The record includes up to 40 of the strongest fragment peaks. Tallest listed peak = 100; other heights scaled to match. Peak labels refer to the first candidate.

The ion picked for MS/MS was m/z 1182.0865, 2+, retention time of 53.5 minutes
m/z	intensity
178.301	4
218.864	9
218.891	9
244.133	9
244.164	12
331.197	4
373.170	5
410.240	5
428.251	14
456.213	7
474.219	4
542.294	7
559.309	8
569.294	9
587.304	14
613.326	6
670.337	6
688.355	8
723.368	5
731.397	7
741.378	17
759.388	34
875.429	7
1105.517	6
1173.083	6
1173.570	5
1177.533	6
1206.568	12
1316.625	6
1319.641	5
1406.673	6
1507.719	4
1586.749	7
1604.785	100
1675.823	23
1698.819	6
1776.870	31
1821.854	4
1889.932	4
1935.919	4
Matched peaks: [(244.164, "y(2)"), (331.197, "y(3)"), (428.251, "y(4)"), (542.294, "y(5)"), (613.326, "y(6)"), (875.429, "y(8)"), (1105.517, "y(10)"), (1206.568, "y(11)"), (1319.641, "y(12)"), (1406.673, "y(13)"), (1507.719, "y(14)"), (1604.785, "y(15)"), (1675.823, "y(16)"), (1776.870, "y(17)"), (1889.932, "y(18)"), (244.133, "b(2)"), (373.170, "b(3)"), (474.219, "b(4)"), (587.304, "b(5)"), (688.355, "b(6)"), (759.388, "b(7)"), (1821.854, "b(17)"), (1935.919, "b(18)"), (410.240, "y(4)-H2O"), (456.213, "b(4)-H2O"), (569.294, "b(5)-H2O"), (670.337, "b(6)-H2O"), (741.378, "b(7)-H2O"), (1586.749, "b(15)-NH3"), (559.309, "a(5)"), (731.397, "a(7)"), (1173.083, "precursor-H2O 2+"), (1173.570, "precursor-NH3 2+")]
Putative peptide: KDETITAPTSLTTEDFANPSPK
Estimated probability: 0.99
Molecular formula: C102H163N25O39; Precursor error: +1.9 ppm; Backbone bonds with an ion: 17 of 21; Protein's organism: Drosophila melanogaster; Measured neutral mass: 2362.158 Da

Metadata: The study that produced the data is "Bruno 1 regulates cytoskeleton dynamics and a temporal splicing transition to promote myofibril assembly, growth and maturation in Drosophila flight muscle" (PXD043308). Sample organism: Drosophila melanogaster. Sample details: material: flight muscle. Proteolytic enzyme: trypsin. Acquisition: HCD on Q Exactive HF.